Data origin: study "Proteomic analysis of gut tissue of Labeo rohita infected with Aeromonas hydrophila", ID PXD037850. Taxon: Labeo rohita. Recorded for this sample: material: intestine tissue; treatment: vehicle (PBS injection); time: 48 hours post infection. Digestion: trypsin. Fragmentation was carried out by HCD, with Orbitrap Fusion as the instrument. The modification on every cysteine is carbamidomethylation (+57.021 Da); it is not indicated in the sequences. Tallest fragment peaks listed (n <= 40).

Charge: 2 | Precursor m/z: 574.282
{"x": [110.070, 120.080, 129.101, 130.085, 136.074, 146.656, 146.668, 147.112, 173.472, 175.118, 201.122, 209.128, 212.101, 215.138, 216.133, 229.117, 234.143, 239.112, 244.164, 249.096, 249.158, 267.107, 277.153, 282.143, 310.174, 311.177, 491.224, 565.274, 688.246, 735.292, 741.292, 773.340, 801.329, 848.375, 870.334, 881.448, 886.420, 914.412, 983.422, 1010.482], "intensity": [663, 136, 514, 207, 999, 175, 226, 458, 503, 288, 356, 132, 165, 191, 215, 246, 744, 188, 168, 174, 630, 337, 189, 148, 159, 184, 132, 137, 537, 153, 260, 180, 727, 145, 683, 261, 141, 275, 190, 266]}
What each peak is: 147.112 -> y1 +K, 234.143 -> y2 +S, 881.448 -> y8, 1010.482 -> y9 +E, 267.107 -> b2 +HE, 688.246 -> b6, 801.329 -> b7 +L, 914.412 -> b8 +I, 129.101 -> y1-H2O, 130.085 -> y1-NH3, 216.133 -> y2-H2O, 249.096 -> b2-H2O, 239.112 -> a2, 773.340 -> a7, 886.420 -> a8, 565.274 -> precursor-H2O^2, 201.122 -> internal IS, 110.070 -> Imm-H, 120.080 -> Imm-F
Suggested sequence: HECGGFLISK (confidence 99%)
Calculated monoisotopic mass: 1146.5492 Da
Backbone bonds with an ion: 6 of 9
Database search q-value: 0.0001